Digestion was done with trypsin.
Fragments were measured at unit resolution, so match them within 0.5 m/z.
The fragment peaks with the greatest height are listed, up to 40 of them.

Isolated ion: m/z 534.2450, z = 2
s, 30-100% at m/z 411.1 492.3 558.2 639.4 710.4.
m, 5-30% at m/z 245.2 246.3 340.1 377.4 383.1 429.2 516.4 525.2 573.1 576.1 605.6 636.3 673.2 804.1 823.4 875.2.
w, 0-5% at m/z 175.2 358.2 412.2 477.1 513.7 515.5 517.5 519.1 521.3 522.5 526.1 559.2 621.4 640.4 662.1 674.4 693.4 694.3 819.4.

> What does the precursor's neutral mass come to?
That works out to 1066.475 Da: (m/z − 1.00728) × 2.

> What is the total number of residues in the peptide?
9 residues in total.

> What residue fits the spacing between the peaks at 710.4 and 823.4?
The step is 113.0; leucine or isoleucine (L/I) has residue mass 113.1 and matches it.

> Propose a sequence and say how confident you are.
EDLAFDMAR [very strong]

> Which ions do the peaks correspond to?
- 175.2: y1
- 245.2: b2
- 246.3: y2
- 340.1: b3-H2O
- 358.2: b3
- 377.4: y3
- 429.2: b4
- 492.3: y4
- 525.2: precursor-H2O^2
- 621.4: y5-H2O
- 639.4: y5
- 640.4: y5+i
- 673.2: b6-H2O
- 674.4: b6-H2O+i
- 693.4: y6-NH3
- 710.4: y6
- 823.4: y7

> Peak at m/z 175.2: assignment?
Ion: y1. m/z: 175.2. Corresponds to the last residue (R), charge 1+.

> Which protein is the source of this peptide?
AprA (aprA, A8JZM3, Bathymodiolus thermophilus), residues 89 to 97; it is shared, with other genes numbering 1.

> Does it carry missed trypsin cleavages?
None present.

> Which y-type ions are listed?
y1, y2, y3, y4, y5, y6 and y7.